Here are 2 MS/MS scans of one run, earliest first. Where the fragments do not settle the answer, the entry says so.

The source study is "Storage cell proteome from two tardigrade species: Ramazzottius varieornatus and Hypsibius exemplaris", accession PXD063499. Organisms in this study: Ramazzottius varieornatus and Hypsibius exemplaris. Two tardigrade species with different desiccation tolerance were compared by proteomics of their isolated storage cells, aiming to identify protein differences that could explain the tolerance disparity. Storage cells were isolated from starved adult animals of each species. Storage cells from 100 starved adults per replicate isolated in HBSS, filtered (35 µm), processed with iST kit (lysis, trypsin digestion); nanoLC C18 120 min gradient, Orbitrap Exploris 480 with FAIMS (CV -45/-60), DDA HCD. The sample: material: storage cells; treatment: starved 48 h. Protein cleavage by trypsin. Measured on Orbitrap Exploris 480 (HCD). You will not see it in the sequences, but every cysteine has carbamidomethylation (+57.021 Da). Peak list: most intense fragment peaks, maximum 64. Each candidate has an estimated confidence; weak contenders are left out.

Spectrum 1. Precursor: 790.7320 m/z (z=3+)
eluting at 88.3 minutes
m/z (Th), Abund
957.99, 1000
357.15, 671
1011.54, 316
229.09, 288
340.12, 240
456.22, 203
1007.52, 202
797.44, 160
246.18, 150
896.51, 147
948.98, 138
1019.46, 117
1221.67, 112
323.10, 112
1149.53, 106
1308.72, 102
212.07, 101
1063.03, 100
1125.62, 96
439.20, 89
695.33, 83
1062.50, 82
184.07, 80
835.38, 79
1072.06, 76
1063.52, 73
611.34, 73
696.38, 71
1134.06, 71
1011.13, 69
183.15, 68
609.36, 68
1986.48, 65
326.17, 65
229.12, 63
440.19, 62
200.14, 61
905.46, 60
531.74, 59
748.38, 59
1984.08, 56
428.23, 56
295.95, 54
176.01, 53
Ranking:
- NNQVPTGTVESPIDVTSTYVVK and a sodium ion in place of a proton (+21.982 Da), position not fixed by the fragments 0.90
Source protein: Vitellogenin (RvY_01073-1, A0A1D1UL42)
Precursor neutral mass: 2369.174 Da
Annotation:
y18(2+) 957.99
b3 357.15
y9 1011.54
b2 229.09
b3-NH3 340.12
b4 456.22
y19(2+) 1007.52
y7 797.44
y2 246.18
y8 896.51
y18-H2O(2+) 948.98
y11 1221.67
b11 1149.53
y12 1308.72
b2-NH3 212.07
y20-NH3(2+) 1063.03
b4-NH3 439.20
y11(2+) 611.34
y5 609.36
internal PID 326.17
internal ID 229.12
a4 428.23

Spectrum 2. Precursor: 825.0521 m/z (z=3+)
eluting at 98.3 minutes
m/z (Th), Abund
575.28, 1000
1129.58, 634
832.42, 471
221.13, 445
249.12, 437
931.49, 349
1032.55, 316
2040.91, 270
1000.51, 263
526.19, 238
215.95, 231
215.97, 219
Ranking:
- TFEGPM[Oxidation]AGPYNYPTVGSIPEW[Oxidation]K 0.35
Precursor neutral mass: 2472.134 Da
Annotation:
y4 575.28
y10 1129.58
y7 832.42
a2 221.13
b2 249.12
y8 931.49